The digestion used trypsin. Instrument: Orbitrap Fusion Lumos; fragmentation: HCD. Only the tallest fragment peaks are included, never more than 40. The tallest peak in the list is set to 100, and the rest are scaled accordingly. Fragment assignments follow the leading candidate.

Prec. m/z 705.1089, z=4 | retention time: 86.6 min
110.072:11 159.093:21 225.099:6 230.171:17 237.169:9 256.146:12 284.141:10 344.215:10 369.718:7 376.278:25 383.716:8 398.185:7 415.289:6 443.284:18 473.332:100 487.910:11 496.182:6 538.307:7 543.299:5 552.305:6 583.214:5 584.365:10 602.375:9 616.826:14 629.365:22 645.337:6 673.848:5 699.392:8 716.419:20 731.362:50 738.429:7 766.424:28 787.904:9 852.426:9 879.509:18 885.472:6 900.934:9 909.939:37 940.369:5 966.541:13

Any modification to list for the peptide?
Yes - a TMT 6/10/11-plex tag on the N-terminus and a TMT 6/10/11-plex tag on K20.

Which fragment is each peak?
imm. H (110.072), imm. W (159.093), int. SH (225.099), cleaved tag (230.171), y2++ (237.169), int. PW-CO (256.146), int. PW (284.141), b1 (344.215), y1 (376.278), b4++ (383.716), int. PWN (398.185), a2 (415.289), b2 (443.284), y2 (473.332), b11+++ (487.910), b7-H2O++ (543.299), b7++ (552.305), y3-H2O (584.365), y3 (602.375), b8++ (616.826), b3 (629.365), b9++ (645.337), b10++ (673.848), y4-NH3 (699.392), y4 (716.419), b11++ (731.362), a4 (738.429), b4 (766.424), b12++ (787.904), b13++ (852.426), b5 (879.509), y5-NH3 (885.472), b14-H2O++ (900.934), b14++ (909.939), b6 (966.541)

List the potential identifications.
(tmt)-NVWHLSHEGGDLEDPWNEPK(tmt)
Probability: 0.99
Close rivals: none